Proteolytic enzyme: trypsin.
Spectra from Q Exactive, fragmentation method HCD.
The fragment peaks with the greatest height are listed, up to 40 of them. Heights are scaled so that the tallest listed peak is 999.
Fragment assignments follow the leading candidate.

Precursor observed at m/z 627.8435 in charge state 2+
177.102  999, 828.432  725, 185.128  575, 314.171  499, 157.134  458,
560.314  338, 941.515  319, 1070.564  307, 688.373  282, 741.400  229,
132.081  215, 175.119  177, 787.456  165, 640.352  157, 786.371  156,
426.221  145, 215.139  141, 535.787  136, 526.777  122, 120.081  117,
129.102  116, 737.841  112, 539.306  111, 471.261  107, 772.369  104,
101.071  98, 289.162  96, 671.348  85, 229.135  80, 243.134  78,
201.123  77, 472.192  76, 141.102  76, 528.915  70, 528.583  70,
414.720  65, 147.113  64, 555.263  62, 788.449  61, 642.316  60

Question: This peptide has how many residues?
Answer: Residue count: 11.

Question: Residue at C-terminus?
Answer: Arginine (R).

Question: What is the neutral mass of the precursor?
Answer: 1253.672 Da, where the mass equals 2 times (m/z − 1.00728).

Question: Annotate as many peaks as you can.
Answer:
mz,ion
828.432,y(7)
185.128,b(2)
314.171,b(3)
157.134,a(2)
941.515,y(8)
1070.564,y(9)
741.400,y(6)
175.119,y(1)
640.352,y(5)
426.221,y(3)
215.139,internal-TI
535.787,y(9) 2+
526.777,y(9)-H2O 2+
539.306,y(4)
471.261,y(8) 2+
289.162,y(2)
243.134,internal-LE
201.123,internal-IS
414.720,y(7) 2+

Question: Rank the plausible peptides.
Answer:
* ALEISTTIHNR, probability 99%

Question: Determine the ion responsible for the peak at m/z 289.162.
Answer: m/z: 289.162 | Ion: y(2) | Description: the last 2 residues (NR), charge 1+

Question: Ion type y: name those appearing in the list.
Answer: y1, y2, y3, y4, y5, y6, y7, y8 and y9.